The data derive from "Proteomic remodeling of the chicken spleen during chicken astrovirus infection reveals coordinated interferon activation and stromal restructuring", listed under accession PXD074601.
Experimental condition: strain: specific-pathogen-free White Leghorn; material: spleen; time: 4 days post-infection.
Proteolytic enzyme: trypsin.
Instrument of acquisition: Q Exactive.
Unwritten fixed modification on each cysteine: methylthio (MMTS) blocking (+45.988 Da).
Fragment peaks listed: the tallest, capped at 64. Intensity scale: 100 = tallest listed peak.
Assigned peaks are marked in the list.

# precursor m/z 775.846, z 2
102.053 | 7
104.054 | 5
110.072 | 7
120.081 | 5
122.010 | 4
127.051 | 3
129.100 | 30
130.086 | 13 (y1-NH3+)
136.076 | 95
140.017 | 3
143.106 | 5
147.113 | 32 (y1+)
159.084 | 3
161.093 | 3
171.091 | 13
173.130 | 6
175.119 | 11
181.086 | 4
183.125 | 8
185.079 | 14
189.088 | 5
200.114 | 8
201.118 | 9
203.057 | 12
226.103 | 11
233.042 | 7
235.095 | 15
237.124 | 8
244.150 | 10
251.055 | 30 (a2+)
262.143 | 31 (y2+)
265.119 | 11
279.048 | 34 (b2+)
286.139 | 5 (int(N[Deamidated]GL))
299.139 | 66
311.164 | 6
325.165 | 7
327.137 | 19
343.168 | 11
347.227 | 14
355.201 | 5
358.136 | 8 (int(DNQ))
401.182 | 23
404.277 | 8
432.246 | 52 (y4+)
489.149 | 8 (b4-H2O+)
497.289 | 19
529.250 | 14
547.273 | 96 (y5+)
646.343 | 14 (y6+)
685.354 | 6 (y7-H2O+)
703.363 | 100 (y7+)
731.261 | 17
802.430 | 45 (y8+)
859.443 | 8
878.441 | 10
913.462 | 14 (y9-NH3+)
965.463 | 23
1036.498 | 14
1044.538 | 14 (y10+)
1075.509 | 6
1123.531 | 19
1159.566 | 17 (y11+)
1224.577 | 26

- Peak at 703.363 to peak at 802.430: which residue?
  The observed gap, 99.067, agrees with the residue mass of valine (V), 99.068.

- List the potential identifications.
  ECLDNQVGVN[Deamidated]GLDK (firm, 99%)

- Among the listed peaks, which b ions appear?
  b2.

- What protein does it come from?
  Osteoclast-stimulating factor 1 (OSTF1, Q5ZJJ9), residues 91 to 104.